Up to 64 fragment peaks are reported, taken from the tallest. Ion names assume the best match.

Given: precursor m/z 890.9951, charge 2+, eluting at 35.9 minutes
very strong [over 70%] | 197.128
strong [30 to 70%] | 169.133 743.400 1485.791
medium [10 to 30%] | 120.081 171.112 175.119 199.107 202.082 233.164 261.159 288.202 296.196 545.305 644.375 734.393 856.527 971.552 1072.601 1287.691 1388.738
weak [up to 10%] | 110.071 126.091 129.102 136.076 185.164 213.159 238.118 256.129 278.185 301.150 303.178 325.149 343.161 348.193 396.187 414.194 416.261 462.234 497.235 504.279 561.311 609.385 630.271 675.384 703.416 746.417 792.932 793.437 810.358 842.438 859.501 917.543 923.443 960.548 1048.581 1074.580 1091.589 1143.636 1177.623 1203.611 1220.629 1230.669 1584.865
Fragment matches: [(169.133, "a2"), (171.112, "PT-CO internal"), (175.119, "y1"), (185.164, "LV-CO internal"), (197.128, "b2"), (199.107, "PT internal"), (213.159, "LV internal"), (238.118, "PTG-H2O internal"), (256.129, "PTG internal"), (278.185, "b3-H2O"), (296.196, "b3"), (303.178, "y2"), (343.161, "PTGS internal"), (416.261, "y3"), (545.305, "y4"), (644.375, "y5"), (734.393, "y14-H2O++"), (743.400, "y14++"), (792.932, "y15++"), (793.437, "y15++ 13C"), (856.527, "y7"), (971.552, "y8"), (1072.601, "y9"), (1143.636, "y10"), (1230.669, "y11"), (1287.691, "y12"), (1388.738, "y13"), (1485.791, "y14"), (1584.865, "y15")]
Top hit: VPVPTGSATDLVVELQR (99%)
PTMs: none
Molecular formula: C78H133N21O26
Calculated monoisotopic mass: 1779.9731 Da
Explained intensity: 67%
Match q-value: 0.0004
Protein: Glyceraldehyde-3-phosphate dehydrogenase (gap, Q9Z518)
Species: Streptomyces coelicolor
Residues whose order the peaks leave open: V1-P2, L11-V12

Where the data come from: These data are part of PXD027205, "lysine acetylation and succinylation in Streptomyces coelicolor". This one is from Streptomyces coelicolor. Sample details: strain: M145; material: mycelium cells; medium: TSB with 50 mM glucose; time: log phase, 2 days. Cleaved with trypsin. MS/MS on Q Exactive HF-X, fragmentation by HCD.